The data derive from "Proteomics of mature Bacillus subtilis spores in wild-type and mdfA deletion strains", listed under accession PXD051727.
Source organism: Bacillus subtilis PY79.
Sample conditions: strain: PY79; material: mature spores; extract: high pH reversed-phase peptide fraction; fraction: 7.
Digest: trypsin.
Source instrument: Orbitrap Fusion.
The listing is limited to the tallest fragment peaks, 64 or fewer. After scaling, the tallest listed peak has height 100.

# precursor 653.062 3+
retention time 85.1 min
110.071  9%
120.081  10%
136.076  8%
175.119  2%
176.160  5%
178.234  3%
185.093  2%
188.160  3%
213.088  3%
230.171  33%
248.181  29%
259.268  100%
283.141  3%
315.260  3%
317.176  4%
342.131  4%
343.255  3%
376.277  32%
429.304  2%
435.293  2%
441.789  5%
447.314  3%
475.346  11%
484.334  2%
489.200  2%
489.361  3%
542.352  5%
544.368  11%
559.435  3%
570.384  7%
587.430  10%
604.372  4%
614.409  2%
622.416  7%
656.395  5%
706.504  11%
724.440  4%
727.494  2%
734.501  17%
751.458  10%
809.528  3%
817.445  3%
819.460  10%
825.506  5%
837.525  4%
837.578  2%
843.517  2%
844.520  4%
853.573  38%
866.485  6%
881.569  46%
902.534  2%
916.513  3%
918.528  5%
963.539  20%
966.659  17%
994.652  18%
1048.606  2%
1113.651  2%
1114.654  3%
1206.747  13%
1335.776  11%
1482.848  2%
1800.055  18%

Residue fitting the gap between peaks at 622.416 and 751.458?
Spacing 129.042 -> glutamate (E), residue mass 129.043.

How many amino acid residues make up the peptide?
10 residues long.

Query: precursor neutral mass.
M = (m/z − 1.00728) × 3 = 1956.164 Da.

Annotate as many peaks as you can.
376.277: y(1)
475.346: y(2)
622.416: y(3)
751.458: y(4)
866.485: y(5)
963.539: y(6)
587.430: b(1)
734.501: b(2)
881.569: b(3)
994.652: b(4)
1335.776: b(7)
1482.848: b(8)
559.435: a(1)
706.504: a(2)
853.573: a(3)
966.659: a(4)
185.093: int PD-CO
213.088: int PD
342.131: int PDE
489.200: int PDEF
120.081: Imm-F
230.171: cleaved tag

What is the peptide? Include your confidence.
  [TMT6plex]-K[TMT6plex]FFLPDEFVK[TMT6plex] [99%]

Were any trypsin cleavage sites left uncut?
Yes, 1: after K1.

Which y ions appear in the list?
y1, y2, y3, y4, y5 and y6.